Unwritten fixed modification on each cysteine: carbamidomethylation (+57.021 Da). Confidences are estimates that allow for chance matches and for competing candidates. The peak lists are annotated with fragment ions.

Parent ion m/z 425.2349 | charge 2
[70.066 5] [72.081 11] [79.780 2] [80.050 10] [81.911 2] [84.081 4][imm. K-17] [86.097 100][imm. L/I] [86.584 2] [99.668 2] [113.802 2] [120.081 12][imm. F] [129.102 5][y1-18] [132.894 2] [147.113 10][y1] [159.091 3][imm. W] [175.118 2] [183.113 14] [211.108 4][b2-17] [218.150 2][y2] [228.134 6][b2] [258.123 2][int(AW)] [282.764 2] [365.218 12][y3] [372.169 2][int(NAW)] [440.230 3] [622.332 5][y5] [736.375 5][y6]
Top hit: LNAWFAK - 0.99
Modifications: none
Theoretical neutral mass: 848.4545 Da
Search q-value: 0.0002
Protein match: Putative FAD-dependent, fixCX-like electron-transfer flavoprotein (fixC, A0A060HIH7)
Organism: Nitrososphaera viennensis
Neutral mass: 848.455 Da

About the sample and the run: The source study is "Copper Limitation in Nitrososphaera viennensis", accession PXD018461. Sample origin: Nitrososphaera viennensis EN76. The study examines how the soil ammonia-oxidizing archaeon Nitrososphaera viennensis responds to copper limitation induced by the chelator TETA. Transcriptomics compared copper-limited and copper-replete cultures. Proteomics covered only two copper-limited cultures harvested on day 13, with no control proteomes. Sample conditions: strain: EN76; material: cells; treatment: copper limitation (TETA chelator); time: 13 days; extract: TRIzol protein extract. enzyme=trypsin. The measurements were made on Q Exactive Plus. The software merged each recognised isotope cluster into one peak at charge 1.